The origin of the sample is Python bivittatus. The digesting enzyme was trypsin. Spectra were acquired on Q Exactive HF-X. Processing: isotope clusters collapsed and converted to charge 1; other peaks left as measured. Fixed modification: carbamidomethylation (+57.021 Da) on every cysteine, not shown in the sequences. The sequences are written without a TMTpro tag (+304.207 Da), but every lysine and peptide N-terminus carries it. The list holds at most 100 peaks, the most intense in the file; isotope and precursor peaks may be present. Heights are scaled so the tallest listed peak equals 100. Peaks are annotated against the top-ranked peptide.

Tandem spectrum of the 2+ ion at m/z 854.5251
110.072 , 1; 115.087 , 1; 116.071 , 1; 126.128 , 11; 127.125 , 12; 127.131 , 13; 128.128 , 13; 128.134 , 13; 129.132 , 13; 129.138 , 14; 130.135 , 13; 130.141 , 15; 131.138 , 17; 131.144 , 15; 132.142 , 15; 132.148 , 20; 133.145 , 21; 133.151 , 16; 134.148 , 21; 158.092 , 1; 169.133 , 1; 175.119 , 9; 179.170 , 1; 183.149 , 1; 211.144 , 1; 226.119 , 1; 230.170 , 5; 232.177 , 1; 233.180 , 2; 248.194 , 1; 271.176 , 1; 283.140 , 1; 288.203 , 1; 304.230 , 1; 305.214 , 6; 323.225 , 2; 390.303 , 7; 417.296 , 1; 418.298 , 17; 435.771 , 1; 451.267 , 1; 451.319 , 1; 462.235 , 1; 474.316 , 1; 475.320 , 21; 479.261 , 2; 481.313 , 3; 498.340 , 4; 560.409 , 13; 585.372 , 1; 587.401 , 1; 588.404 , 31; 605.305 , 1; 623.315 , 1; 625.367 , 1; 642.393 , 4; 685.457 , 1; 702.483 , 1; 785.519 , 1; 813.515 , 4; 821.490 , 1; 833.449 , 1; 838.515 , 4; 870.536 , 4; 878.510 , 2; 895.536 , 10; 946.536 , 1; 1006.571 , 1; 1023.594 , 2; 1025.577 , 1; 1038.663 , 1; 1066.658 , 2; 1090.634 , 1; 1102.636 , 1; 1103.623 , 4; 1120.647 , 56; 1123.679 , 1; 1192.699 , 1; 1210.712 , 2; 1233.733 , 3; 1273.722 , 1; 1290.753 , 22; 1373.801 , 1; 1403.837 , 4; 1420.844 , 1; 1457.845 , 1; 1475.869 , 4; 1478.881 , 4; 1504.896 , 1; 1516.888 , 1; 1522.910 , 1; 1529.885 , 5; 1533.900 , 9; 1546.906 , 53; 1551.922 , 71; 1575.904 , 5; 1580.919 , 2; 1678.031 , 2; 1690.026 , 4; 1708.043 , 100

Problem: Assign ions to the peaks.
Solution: 175.119 [y1+ +R], 288.203 [y2+ +L], 498.340 [y4+ +PL], 585.372 [y5+ +S], 642.393 [y6+ +G], 838.515 [y8+ +PV], 895.536 [y9+ +G], 1023.594 [y10+ +Q], 1120.647 [y11+ +P], 1233.733 [y12+ +L], 1290.753 [y13+ +G], 418.298 [b1+ +L], 475.320 [b2+ +G], 588.404 [b3+ +L], 685.457 [b4+ +P], 813.515 [b5+ +Q], 870.536 [b6+ +G], 1066.658 [b8+ +PV], 1123.679 [b9+ +G], 1210.712 [b10+ +S], 1420.844 [b12+ +PL], 158.092 [y1-NH3+], 271.176 [y2-NH3+], 481.313 [y4-NH3+], 625.367 [y6-NH3+], 821.490 [y8-NH3+], 878.510 [y9-NH3+], 1006.571 [y10-NH3+], 1102.636 [y11-H2O+], 1103.623 [y11-NH3+], 1273.722 [y13-NH3+], 1192.699 [b10-H2O+], 390.303 [a1+], 560.409 [a3+], 785.519 [a5+], 1038.663 [a8+], 1708.043 [precursor+], 183.149 [int. LP-CO], 211.144 [int. LP], 226.119 [int. PQ], 283.140 [int. PQG], 479.261 [int. PQGPV], 305.214 [cleaved tag], 126.128 [reporter ion], 127.125 [reporter ion], 127.131 [reporter ion], 128.128 [reporter ion], 128.134 [reporter ion], 129.132 [reporter ion], 129.138 [reporter ion], 130.135 [reporter ion], 130.141 [reporter ion], 131.138 [reporter ion], 131.144 [reporter ion], 132.142 [reporter ion], 132.148 [reporter ion], 133.145 [reporter ion], 133.151 [reporter ion], 134.148 [reporter ion]

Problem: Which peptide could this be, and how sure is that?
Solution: LGLPQGPVGSPLLR
ID confidence: 99%
Other contenders: none

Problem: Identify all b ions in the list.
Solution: b1, b2, b3, b4, b5, b6, b8, b9, b10 and b12.